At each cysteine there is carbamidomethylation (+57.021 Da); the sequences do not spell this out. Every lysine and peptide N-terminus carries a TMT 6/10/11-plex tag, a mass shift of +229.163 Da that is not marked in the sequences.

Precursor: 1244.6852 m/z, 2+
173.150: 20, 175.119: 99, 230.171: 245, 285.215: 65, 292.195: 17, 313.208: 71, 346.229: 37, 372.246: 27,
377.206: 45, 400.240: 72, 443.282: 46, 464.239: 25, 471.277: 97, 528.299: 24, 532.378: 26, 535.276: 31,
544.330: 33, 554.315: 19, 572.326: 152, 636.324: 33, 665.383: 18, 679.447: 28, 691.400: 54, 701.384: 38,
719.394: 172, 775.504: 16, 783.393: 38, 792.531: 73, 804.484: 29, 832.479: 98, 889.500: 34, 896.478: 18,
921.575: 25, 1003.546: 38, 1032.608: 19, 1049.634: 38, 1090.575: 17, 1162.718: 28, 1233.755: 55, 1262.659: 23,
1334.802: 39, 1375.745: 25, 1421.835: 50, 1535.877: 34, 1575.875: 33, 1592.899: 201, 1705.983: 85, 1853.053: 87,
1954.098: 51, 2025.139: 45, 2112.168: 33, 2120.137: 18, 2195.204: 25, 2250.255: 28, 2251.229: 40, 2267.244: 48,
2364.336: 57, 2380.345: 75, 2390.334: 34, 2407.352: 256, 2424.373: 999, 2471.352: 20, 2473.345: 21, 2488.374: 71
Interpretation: M(+15.99)SATFIGNSTAIQELFKR
Certainty: near certain
Theoretical neutral mass: 2487.3561 Da; Precursor mass error: -0.1 ppm; Intensity explained: 53%; Backbone bonds with an ion: 17 of 17; Residues the ladder does not order: none
Identified fragments:
- y1+, 175.119
- y2+, 532.378
- y3+, 679.447
- y4+, 792.531
- y5+, 921.575
- y6+, 1049.634
- y7+, 1162.718
- y8+, 1233.755
- y9+, 1334.802
- y10+, 1421.835
- y11+, 1535.877
- y12+, 1592.899
- y13+, 1705.983
- y14+, 1853.053
- y15+, 1954.098
- y16+, 2025.139
- y17+, 2112.168
- b1+, 377.206
- b2+, 464.239
- b3+, 535.276
- b4+, 636.324
- b5+, 783.393
- b6+, 896.478
- y4-NH3+, 775.504
- y6-NH3+, 1032.608
- y12-NH3+, 1575.875
- b2-CH4SO+, 400.240
- b3-CH4SO+, 471.277
- b4-CH4SO+, 572.326
- b5-CH4SO+, 719.394
- b6-CH4SO+, 832.479
- b7-CH4SO+, 889.500
- b8-CH4SO+, 1003.546
- b9-CH4SO+, 1090.575
- b11-CH4SO+, 1262.659
- b12-CH4SO+, 1375.745
- b17-CH4SO+, 2250.255
- precursor+, 2488.374
- whole tag, 230.171

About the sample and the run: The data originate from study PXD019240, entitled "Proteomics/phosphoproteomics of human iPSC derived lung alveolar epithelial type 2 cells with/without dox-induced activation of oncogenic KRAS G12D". The sample under study is from Homo sapiens. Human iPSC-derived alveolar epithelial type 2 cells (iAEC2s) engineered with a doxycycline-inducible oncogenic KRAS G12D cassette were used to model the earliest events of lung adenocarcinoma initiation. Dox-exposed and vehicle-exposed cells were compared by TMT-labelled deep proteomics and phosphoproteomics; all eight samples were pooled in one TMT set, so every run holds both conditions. Recorded for this sample: strain: iPSC line with NKX2-1 GFP and SFTPC tdTomato reporters; material: iPSC-derived alveolar epithelial type 2 cells; genotype: doxycycline-inducible KRAS G12D in AAVS1; extract: whole proteome; tmt mix: doxycycline vs vehicle. The enzyme used for digestion was trypsin. MS instrument: Q Exactive HF-X. Charge deconvolution was applied to those fragments whose charge was readable.